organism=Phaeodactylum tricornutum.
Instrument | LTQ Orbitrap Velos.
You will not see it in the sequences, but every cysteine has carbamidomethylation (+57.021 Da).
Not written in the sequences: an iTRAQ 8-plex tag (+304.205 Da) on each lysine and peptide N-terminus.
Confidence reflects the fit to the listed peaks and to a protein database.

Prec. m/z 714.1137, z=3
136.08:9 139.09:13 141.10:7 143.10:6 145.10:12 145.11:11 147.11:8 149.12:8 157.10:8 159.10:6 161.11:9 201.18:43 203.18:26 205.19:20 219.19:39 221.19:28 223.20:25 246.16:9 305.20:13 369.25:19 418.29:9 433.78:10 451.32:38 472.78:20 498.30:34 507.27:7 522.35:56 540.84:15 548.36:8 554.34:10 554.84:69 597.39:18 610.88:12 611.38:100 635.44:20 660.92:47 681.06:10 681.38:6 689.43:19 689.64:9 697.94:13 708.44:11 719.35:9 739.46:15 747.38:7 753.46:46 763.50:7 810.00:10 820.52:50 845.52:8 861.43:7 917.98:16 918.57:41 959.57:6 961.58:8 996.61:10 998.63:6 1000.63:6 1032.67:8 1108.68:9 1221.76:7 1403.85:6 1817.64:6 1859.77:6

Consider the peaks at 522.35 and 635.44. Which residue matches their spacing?
The two peaks differ by 113.09; this matches leucine or isoleucine (L/I), residue mass 113.08.

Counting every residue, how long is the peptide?
11 residues in total.

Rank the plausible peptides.
KEELLVGQIAK
Confidence: very high, 99%

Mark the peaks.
[(611.38, "b5 2+"), (554.84, "b4 2+"), (522.35, "y2"), (820.52, "y5"), (660.92, "b6 2+"), (753.46, "b8 2+"), (451.32, "y1"), (498.30, "b3 2+"), (635.44, "y3"), (369.25, "b1 2+"), (689.43, "b7 2+"), (708.44, "precursor-NH3 3+"), (433.78, "b2 2+"), (810.00, "b9 2+"), (1108.68, "b4"), (157.10, "internal-VG"), (845.52, "b10 2+"), (1032.67, "y7"), (1221.76, "b5"), (763.50, "y4"), (1403.85, "y10")]

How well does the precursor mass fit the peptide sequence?
With a calculated m/z of 714.1204, the error comes to -9.5 ppm.